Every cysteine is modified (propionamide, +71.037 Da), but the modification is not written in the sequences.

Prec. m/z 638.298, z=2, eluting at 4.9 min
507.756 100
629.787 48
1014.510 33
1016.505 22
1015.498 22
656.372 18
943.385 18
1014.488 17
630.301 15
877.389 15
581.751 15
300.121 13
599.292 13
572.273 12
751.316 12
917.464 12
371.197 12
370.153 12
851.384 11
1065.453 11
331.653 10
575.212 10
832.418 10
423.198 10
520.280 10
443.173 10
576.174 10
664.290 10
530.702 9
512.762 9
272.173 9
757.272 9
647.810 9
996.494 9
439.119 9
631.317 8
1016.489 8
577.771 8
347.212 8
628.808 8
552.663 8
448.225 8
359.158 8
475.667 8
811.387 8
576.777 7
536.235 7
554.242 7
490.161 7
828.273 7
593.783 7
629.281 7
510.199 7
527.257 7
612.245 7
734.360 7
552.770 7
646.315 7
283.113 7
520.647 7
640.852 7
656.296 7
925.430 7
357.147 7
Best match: CSPSCHSVSVK (0.99)
PTMs: only the fixed ones | Chemical formula: C51H86N16O18S2 | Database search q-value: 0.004 | From protein: Protein mono-ADP-ribosyltransferase PARP4 (PARP4, Q9UKK3) | Species: Homo sapiens | Termini: one end was not made by the enzyme | Order not shown by the fragments: C1-S2, S4-C5, S7-V8, S9-K11
Peak assignments:
y9^2: 507.756
p-NH3^2: 629.787
y9: 1014.510
y6: 656.372
b8: 943.385
y8: 917.464
b6: 757.272
y9-H2O: 996.494
p-H2O^2: 629.281

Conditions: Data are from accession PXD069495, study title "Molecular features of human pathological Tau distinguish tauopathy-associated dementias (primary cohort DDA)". Sample organism: Homo sapiens. Recorded for this sample: material: cerebral cortex; clinical group: Alzheimer disease; extract: sarkosyl-insoluble fraction. Protein cleavage by trypsin. MS/MS acquired on timsTOF Pro.